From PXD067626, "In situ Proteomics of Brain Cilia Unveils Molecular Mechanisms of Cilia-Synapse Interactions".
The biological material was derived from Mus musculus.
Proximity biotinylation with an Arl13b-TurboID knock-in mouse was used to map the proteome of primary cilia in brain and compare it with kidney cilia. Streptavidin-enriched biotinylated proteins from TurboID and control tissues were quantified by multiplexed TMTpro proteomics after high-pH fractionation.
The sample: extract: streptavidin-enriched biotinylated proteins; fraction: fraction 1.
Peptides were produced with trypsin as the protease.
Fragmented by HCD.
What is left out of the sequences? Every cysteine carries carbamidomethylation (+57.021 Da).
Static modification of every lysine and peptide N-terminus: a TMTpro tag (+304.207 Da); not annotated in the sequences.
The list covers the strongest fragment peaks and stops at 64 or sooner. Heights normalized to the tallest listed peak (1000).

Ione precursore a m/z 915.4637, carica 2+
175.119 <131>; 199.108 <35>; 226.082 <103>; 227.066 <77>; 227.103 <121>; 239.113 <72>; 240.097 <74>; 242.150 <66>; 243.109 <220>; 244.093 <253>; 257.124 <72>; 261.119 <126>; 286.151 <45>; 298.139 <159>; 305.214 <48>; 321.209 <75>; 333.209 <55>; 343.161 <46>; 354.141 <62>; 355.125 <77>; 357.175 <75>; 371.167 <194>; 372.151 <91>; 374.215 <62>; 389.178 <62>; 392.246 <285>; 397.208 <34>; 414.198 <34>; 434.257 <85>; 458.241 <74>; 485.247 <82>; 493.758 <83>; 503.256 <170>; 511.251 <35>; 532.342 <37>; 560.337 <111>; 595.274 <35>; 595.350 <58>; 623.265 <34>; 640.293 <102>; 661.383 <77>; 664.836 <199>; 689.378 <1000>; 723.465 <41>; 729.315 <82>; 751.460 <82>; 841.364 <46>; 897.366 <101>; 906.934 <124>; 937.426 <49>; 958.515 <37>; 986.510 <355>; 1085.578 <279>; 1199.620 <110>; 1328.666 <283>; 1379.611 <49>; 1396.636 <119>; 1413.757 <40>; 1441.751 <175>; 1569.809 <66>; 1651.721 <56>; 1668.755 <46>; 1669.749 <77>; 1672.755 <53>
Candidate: SPAEPEAVNEIQQN
Conf.: 99%
Precursor mass error: +0.0 ppm
Explained intensity: 65%
Source protein: Phosphatidylinositide phosphatase SAC2 (Inpp5f, Q8CDA1)
Organism: Mus musculus
Observed mass: 1828.913 Da
Peak assignments: 261.12 = y2+, 389.18 = y3+, 392.25 = b1+, 560.34 = b3+, 689.38 = b4+, 986.51 = b7+, 1085.58 = b8+, 1199.62 = b9+, 1328.67 = b10+, 1441.75 = b11+, 1569.81 = b12+, 243.11 = y2-H2O+, 244.09 = y2-NH3+, 371.17 = y3-H2O+, 372.15 = y3-NH3+, 532.34 = a3+, 661.38 = a4+, 958.52 = a7+, 1413.76 = a11+, 199.11 = internal EP-CO, 227.10 = internal EP, 242.15 = internal IQ, 257.12 = internal QQ, 298.14 = internal PAE, 343.16 = internal VNE, 357.18 = internal NEI, 397.21 = internal PEAV, 414.20 = internal EAVN, 511.25 = internal PEAVN, 595.27 = internal PAEPEA, 640.29 = internal PEAVNE, 305.21 = whole tag